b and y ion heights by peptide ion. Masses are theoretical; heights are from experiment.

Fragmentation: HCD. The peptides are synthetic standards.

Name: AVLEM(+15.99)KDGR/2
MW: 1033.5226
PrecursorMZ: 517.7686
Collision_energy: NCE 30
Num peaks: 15
171.113 74 b(2)
175.119 35 y(1)
232.140 80 y(2)
284.197 22 b(3)
311.652 13 y(5)²⁺
347.167 19 y(3)
376.174 24 y(6)²⁺
413.239 6 b(4)
432.716 100 y(7)²⁺
475.262 26 y(4)
482.250 24 y(8)²⁺
622.298 33 y(5)
751.340 56 y(6)
803.397 15 b(7)
864.424 64 y(7)

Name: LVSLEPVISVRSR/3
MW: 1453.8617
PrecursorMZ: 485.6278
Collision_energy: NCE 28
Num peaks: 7
213.160 7 b(2)
300.192 1 b(3)
457.283 13 y(8)²⁺
521.804 7 y(9)²⁺
578.346 6 y(10)²⁺
621.862 100 y(11)²⁺
671.396 9 y(12)²⁺

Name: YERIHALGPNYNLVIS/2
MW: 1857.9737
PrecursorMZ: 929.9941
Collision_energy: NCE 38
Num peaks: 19
110.071 10 imm. H
219.134 9 y(2)
293.113 6 b(2)
449.214 38 b(3)
470.754 33 b(8)²⁺
519.280 7 b(9)²⁺
562.298 36 b(4)
576.301 95 b(10)²⁺
657.833 47 b(11)²⁺
699.357 56 b(5)
714.855 87 b(12)²⁺
770.394 53 b(6)
771.397 26 b(13)²⁺
883.478 100 b(7)
940.500 61 b(8)
1037.553 3 b(9)
1151.596 20 b(10)
1314.659 4 b(11)
1428.702 10 b(12)

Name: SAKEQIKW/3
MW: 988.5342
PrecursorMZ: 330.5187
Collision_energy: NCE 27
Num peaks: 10
159.076 29 b(2)
205.097 91 y(1)
329.182 12 b(6)²⁺
333.192 92 y(2)
416.240 84 y(6)²⁺
446.276 16 y(3)
451.758 100 y(7)²⁺
544.273 13 b(5)
574.335 15 y(4)
703.377 60 y(5)

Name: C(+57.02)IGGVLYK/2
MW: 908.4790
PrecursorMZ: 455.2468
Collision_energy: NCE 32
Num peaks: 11
147.113 18 y(1)
274.122 9 b(2)
310.176 48 y(2)
331.143 3 b(3)
388.165 1 b(4)
423.260 19 y(3)
487.233 4 b(5)
522.329 3 y(4)
579.350 6 y(5)
636.372 100 y(6)
749.456 10 y(7)

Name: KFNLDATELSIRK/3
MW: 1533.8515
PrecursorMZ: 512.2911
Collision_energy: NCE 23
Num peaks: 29
147.113 5 y(1)
252.169 8 y(4)²⁺
276.171 5 b(2)
303.214 3 y(2)
308.711 27 y(5)²⁺
309.666 2 b(5)²⁺
345.184 3 b(6)²⁺
373.232 8 y(6)²⁺
395.708 3 b(7)²⁺
416.298 12 y(3)
423.756 10 y(7)²⁺
459.274 16 y(8)²⁺
460.230 4 b(8)²⁺
503.330 62 y(4)
516.788 7 y(9)²⁺
560.288 4 b(10)²⁺
573.330 8 y(10)²⁺
616.414 39 y(5)
618.325 12 b(5)
630.351 38 y(11)²⁺
689.362 17 b(6)
694.880 15 b(12)²⁺
703.886 100 y(12)²⁺
745.457 16 y(6)
790.409 12 b(7)
846.504 4 y(7)
917.541 2 y(8)
919.452 30 b(8)
1032.568 5 y(9)

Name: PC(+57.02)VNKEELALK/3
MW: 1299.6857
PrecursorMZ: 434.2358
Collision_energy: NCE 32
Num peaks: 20
147.113 100 y(1)
258.091 50 b(2)
260.197 33 y(2)
331.234 24 y(3)
357.159 21 b(3)
364.673 10 b(6)²⁺
429.195 9 b(7)²⁺
444.318 18 y(4)
471.202 22 b(4)
472.774 9 y(8)²⁺
485.737 9 b(8)²⁺
521.255 7 b(9)²⁺
522.308 5 y(9)²⁺
573.361 23 y(5)
599.297 8 b(5)
602.324 28 y(10)²⁺
702.403 22 y(6)
830.498 9 y(7)
857.382 5 b(7)
1041.503 4 b(9)

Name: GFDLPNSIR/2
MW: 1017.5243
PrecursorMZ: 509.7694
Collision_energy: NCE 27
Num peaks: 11
175.119 3 y(1)
205.097 16 b(2)
293.669 8 y(5)²⁺
320.124 53 b(3)
350.211 4 y(6)²⁺
433.208 4 b(4)
481.259 2 y(8)²⁺
489.278 3 y(4)
586.331 100 y(5)
699.415 14 y(6)
814.442 36 y(7)

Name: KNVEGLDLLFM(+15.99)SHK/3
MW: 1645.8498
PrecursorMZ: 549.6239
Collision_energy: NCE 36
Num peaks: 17
147.113 60 y(1)
284.172 20 y(2)
333.157 7 y(5)²⁺
342.214 19 b(3)
371.204 29 y(3)
378.698 3 b(7)²⁺
389.699 5 y(6)²⁺
471.256 10 b(4)
518.239 28 y(4)
528.278 27 b(5)
641.362 29 b(6)
665.308 100 y(5)
756.389 99 b(7)
778.392 40 y(6)
869.473 30 b(8)
891.476 6 y(7)
1006.503 5 y(8)